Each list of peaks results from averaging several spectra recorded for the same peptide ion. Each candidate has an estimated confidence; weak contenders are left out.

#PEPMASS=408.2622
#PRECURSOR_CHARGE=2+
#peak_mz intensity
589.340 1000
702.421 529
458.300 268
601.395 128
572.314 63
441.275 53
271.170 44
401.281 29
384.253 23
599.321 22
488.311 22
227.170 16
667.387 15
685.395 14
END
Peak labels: y3 = 401.281, y4 = 458.300, y5 = 589.340, y6 = 702.421, b2 = 227.170, y2-NH3 = 271.170, y3-NH3 = 384.253, y4-NH3 = 441.275, y5-NH3 = 572.314, y6-NH3 = 685.395
Hits:
1. ILMGLLR (near certain, 99%)
Elemental formula: C37H70N10O8S
Theoretical neutral mass: 814.5099 Da
Cleavages seen: 4 of 6
Residues whose order the peaks leave open: L5-R7

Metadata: The biological source of the sample is Zea mays. The fragmentation method was CID.